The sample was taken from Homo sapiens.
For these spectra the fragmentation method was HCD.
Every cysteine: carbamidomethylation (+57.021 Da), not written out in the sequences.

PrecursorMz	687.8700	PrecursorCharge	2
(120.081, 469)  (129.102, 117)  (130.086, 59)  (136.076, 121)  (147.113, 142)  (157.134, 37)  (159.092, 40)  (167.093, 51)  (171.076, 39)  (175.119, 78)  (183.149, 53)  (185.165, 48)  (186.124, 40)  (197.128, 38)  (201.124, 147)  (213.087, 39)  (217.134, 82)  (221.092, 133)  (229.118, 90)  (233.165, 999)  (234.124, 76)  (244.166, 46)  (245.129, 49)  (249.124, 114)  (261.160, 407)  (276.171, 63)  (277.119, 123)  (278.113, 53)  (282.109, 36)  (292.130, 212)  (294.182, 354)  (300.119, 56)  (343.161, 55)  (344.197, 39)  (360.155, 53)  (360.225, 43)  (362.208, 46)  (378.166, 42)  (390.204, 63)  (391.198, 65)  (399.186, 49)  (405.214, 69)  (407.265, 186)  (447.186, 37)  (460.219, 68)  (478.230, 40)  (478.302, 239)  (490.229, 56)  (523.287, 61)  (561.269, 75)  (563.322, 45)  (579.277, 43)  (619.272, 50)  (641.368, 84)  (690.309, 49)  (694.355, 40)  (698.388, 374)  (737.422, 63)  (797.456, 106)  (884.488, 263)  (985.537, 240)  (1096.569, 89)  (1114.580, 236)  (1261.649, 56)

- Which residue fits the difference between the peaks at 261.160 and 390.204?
  The residue mass of glutamate (E) is 129.043, which matches the gap of 129.044.

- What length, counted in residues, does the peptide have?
  The peptide is 12 residues long.

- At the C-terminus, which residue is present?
  K, lysine.

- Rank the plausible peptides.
  LFETSVGYAIFK
Probability correct: 99%

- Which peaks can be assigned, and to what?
  - 233.165: a2
- 120.081: imm(F)
- 261.160: b2
- 698.388: y6
- 294.182: y2
- 884.488: y8
- 985.537: y9
- 478.302: y4
- 1114.580: y10
- 292.130: internal GYA
- 407.265: y3
- 147.113: y1
- 221.092: internal GY
- 277.119: internal FE
- 136.076: imm(Y)
- 129.102: y1-H2O
- 249.124: internal FE-CO
- 797.456: y7
- 1096.569: y10-H2O
- 641.368: y5
- 405.214: internal GYAI
- 391.198: internal VGYA
- 390.204: b3
- 276.171: y2-H2O
- 130.086: y1-NH3
- 1261.649: y11
- 360.155: internal FET-H2O
- 362.208: a3
- 378.166: internal FET